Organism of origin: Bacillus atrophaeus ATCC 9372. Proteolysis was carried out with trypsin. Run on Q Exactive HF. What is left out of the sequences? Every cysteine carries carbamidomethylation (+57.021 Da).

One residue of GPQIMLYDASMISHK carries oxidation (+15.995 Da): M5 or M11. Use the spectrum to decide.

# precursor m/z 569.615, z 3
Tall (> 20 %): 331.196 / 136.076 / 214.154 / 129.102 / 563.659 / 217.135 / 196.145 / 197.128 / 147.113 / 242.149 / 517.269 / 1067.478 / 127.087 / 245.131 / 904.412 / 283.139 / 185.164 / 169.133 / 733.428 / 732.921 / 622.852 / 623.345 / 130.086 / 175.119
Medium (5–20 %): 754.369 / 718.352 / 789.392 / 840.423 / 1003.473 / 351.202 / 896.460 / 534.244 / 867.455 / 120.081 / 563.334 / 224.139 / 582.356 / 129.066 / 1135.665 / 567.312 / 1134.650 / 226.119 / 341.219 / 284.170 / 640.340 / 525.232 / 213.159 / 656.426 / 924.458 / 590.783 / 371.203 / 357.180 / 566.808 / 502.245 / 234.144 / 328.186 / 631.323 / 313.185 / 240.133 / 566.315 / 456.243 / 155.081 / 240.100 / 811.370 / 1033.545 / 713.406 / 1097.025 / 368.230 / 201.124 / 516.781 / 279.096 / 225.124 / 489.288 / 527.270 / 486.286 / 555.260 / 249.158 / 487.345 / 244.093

The location is M11: GPQIMLYDASM[Oxidation]ISHK. Localization to M11 is in line with y6 at 718.352, y8 at 904.412 and y9 at 1067.478; localization to M5 is not.

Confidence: 99%
Fragment assignments: a2 = 127.087 | y1-H2O = 129.102 | y1-NH3 = 130.086 | imm. Y = 136.076 | y1 = 147.113 | b2 = 155.081 | b3 = 283.139 | y2 = 284.170 | y3 = 371.203 | y9-CH4SO^2+ = 502.245 | y9-H2O^2+ = 525.232 | b5 = 527.270 | y9^2+ = 534.244 | y10^2+ = 590.783 | y5 = 631.323 | b6 = 640.340 | y6 = 718.352 | y7 = 789.392 | y8-CH4SO = 840.423 | y8 = 904.412 | y9 = 1067.478